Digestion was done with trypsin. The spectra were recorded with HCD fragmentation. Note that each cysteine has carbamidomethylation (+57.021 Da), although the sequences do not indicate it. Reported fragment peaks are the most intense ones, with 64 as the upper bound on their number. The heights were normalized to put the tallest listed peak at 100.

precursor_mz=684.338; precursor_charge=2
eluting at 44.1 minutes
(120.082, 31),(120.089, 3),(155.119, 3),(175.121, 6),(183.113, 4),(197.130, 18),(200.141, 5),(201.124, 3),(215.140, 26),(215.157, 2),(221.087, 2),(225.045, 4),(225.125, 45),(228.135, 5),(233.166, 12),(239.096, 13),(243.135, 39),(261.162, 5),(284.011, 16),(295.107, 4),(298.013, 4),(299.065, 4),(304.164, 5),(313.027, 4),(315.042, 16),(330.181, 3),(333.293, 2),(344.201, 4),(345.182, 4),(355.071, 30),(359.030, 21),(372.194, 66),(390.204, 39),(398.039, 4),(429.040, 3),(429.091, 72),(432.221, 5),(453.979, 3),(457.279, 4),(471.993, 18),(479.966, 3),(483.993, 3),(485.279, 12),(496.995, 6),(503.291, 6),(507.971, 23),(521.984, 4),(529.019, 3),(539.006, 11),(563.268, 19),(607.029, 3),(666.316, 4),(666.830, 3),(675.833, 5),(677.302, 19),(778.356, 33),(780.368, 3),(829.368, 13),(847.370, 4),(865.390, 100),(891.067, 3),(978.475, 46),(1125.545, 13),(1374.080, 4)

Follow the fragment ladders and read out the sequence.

The 2+ precursor at m/z 684.338 corresponds to a neutral mass of 1366.661 Da.

Reading the y ions from the C-terminus, with water plus a proton (19.018) as the start:
y1 175.121: +156.103 = R
y2 304.164: +129.043 = E
y3 432.221: +128.057 = Q
y4 563.268: +131.047 = M
y5 677.302: +114.034 = N
y6 778.356: +101.054 = T
y7 865.390: +87.034 = S
y8 978.475: +113.085 = L/I
y9 1125.545: +147.070 = F
What is left from the last y ion to MH+: 242.12 = a gap that could be E + L/I, or K + N

Starting from a proton (1.007), the b series reads from the N-terminus:
b2 243.135: +242.128 = a gap that could be E + L/I, or K + N
b3 390.204: +147.069 = F
b4 503.291: +113.087 = L/I

Sequence with mass gaps: <gap 242.128>FLSTNMQER. L stands for leucine or isoleucine, which have the same mass.

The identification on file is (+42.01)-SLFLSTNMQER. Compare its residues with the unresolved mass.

Gap 242.128 -> (+42.01)-SL (242.127)
Peptide mass: 1366.655 Da (calculated).

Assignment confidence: high
Ion assignments: 120.08 [imm(F)]; 175.12 [y(1)]; 183.11 [int. LS-H2O]; 201.12 [int. LS]; 215.14 [a(2)]; 225.13 [b(2)-H2O]; 233.17 [int. LF-CO]; 243.14 [b(2)]; 261.16 [int. LF]; 304.16 [y(2)]; 372.19 [b(3)-H2O]; 390.20 [b(3)]; 432.22 [y(3)]; 485.28 [b(4)-H2O]; 503.29 [b(4)]; 563.27 [y(4)]; 675.83 [precursor-NH3++]; 677.30 [y(5)]; 778.36 [y(6)]; 847.37 [y(7)-H2O]; 865.39 [y(7)]; 978.48 [y(8)]; 1125.55 [y(9)]